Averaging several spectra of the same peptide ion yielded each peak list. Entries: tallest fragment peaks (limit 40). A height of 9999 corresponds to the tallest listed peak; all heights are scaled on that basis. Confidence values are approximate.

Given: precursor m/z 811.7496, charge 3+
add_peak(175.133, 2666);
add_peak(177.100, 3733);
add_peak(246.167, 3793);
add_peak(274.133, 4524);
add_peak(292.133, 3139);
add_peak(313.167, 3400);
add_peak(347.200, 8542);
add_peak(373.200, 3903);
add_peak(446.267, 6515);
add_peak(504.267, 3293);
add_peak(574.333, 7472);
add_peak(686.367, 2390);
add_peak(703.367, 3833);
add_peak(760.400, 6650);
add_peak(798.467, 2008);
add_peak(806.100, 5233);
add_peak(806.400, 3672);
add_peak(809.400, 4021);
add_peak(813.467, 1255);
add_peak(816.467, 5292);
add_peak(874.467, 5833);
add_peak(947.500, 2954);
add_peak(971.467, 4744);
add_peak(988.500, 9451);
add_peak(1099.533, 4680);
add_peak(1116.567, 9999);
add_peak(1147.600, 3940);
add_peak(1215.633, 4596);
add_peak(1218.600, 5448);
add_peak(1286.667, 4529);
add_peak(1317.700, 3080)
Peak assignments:
1116.567  y9
988.500  y8
347.200  y3
574.333  y5
760.400  y6
446.267  y4
874.467  y7
1218.600  b12
816.467  b8
806.100  precursor-NH3 3+
971.467  y8-NH3
1099.533  y9-NH3
1215.633  y10
1286.667  y11
809.400  y14 2+
1147.600  b11
373.200  b4-H2O
703.367  b7
177.100  a2
504.267  b5
292.133  b3
1317.700  b13
947.500  b9
686.367  b7-NH3
798.467  b8-H2O
Hits:
1) GFSVLQAIMEAAVQNNWQVTAR	almost certain, 99%
Modifications: none
Calculated mass: 2432.2271 Da
Intensity explained: 87%
Bonds covered: 14 of 21
Protein's organism: Rattus norvegicus
Residues the ladder does not order: G1-S3, V4-L5, Q6-A7, E10-A11, T20-R22

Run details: Taxonomy: Rattus norvegicus. Fragmentation was done with CID.